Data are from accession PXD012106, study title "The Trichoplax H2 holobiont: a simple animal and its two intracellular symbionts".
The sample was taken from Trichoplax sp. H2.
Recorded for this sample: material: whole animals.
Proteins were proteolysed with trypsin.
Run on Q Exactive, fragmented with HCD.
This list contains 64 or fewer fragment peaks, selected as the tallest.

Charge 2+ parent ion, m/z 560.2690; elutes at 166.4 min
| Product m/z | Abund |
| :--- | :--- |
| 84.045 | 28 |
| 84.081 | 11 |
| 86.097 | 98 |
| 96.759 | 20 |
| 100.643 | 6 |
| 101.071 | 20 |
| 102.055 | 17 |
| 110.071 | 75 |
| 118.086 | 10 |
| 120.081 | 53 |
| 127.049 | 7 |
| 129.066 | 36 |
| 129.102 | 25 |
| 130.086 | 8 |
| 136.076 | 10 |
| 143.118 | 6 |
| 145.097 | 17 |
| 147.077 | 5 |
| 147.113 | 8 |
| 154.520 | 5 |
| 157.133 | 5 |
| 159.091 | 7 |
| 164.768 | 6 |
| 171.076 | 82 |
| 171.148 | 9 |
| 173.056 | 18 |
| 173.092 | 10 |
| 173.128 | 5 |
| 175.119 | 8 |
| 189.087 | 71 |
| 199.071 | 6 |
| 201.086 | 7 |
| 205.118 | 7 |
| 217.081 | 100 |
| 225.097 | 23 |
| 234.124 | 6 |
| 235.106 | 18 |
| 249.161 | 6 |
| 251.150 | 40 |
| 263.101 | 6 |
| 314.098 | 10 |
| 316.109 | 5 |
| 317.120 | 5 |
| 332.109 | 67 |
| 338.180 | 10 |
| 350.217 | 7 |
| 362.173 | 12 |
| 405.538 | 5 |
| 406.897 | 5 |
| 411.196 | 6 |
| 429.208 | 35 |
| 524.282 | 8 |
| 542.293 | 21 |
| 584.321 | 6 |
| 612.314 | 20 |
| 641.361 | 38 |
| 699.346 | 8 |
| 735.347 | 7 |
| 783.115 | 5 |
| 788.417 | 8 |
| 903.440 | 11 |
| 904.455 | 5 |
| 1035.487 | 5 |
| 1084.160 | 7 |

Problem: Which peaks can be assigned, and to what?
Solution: 86.097 is imm. L/I, 110.071 is imm. H, 118.086 is y1, 120.081 is imm. F, 189.087 is a2, 199.071 is b2-H2O, 205.118 is y2, 217.081 is b2, 225.097 is int. HS, 235.106 is int. DF-CO, 251.150 is int. LH, 263.101 is int. DF, 314.098 is b3-H2O, 332.109 is b3, 338.180 is int. LHS, 350.217 is int. VLH, 362.173 is int. DFV, 411.196 is y4-H2O, 429.208 is y4, 524.282 is y5-H2O, 542.293 is y5, 641.361 is y6

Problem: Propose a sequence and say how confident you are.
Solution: TDDFVLHSSV, 99%